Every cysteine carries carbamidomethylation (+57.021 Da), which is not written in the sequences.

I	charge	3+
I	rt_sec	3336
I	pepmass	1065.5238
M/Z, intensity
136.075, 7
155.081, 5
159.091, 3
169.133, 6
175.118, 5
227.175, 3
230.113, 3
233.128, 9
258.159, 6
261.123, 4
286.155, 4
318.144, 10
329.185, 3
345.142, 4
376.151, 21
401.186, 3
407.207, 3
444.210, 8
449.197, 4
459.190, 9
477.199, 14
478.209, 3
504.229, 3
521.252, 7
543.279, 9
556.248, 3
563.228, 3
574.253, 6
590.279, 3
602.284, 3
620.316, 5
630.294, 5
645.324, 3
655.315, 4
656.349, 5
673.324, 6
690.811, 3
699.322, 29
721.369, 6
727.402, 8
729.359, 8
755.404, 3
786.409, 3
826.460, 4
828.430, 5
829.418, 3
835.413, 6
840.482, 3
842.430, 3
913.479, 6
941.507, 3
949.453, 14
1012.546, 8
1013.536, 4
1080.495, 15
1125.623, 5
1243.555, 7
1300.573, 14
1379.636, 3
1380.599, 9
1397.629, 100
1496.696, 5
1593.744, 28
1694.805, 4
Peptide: WVDTQVVLALPYDTPVPGYMNNTVNTMR
Posterior probability: 99%
Calculated monoisotopic mass: 3193.5576 Da
Precursor error: -2.5 ppm
Matched intensity: 82%
Bond coverage: 22 of 27
Protein: Glycogen phosphorylase, liver form (Pygl, Q9ET01)
Precursor neutral mass: 3193.550 Da
Residues whose order the peaks leave open: W1-V2, T4-Q5, P11-D13, T26-M27
Peaks accounted for:
y1 +R: 175.118
y3 +TM: 407.207
y4 +N: 521.252
y5 +V: 620.316
y6 +T: 721.369
y7 +N: 835.413
y8 +N: 949.453
y9 +M: 1080.495
y10 +Y: 1243.555
y11 +G: 1300.573
y12 +P: 1397.629
y12 2+: 699.322
y13 +V: 1496.696
y14 +P: 1593.744
y15 +T: 1694.805
b2 +WV: 286.155
b3 +D: 401.186
b5 +TQ: 630.294
b6 +V: 729.359
b7 +V: 828.430
b8 +L: 941.507
b9 +A: 1012.546
b10 +L: 1125.623
y4-NH3: 504.229
y12-H2O: 1379.636
y12-NH3: 1380.599
y12-NH3 2+: 690.811
a2: 258.159
int(PG): 155.081
int(TQ): 230.113
int(PY-CO): 233.128
int(PY): 261.123
int(PGY): 318.144
int(DTQ): 345.142
int(PYD): 376.151
int(VDTQ): 444.210
int(PYDT): 477.199
int(PGYMN): 563.228
int(PYDTP): 574.253
int(PYDTPV): 673.324
Y immonium: 136.075
W immonium: 159.091

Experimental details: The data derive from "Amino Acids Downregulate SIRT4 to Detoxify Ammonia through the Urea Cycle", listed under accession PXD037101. The sample is from Mus musculus. Recorded for this sample: material: liver; extract: carbamyl-lysine peptide immunoenrichment. The protease used was trypsin. The peptide ions were fragmented by HCD; the mass spectrometer was Orbitrap Fusion Lumos.